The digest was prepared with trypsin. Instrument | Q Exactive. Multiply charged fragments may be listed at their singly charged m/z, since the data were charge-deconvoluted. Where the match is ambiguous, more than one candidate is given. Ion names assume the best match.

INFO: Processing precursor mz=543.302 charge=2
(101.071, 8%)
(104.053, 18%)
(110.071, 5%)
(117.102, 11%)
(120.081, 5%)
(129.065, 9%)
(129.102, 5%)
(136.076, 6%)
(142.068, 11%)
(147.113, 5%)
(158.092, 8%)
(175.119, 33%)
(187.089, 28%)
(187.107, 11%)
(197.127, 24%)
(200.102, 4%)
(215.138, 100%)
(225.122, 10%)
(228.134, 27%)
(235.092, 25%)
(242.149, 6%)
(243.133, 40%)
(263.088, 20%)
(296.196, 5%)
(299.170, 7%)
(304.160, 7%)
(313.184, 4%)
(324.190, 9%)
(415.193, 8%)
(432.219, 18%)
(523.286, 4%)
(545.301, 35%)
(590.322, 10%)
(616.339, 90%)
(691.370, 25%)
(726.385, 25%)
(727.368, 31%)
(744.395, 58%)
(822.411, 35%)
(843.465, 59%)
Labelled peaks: imm Q 101.071, y1-NH3 158.092, y1 175.119, internal QA 200.102, a2 215.138, b2-H2O 225.122, internal VQ 228.134, internal IQ 242.149, b2 243.133, internal VQA 299.170, y2 304.160, internal QAI 313.184, b3-H2O 324.190, y3-NH3 415.193, y3 432.219, b5-H2O 523.286, y4 545.301, y5 616.339, y6-H2O 726.385, y6-NH3 727.368, y6 744.395, y7 843.465
Leading candidate: EIVQAIQER
Assignment confidence: confident
PTMs: none
Molecular formula: C46H80N14O16
Matched intensity: 70%
Bonds covered: 7 of 8
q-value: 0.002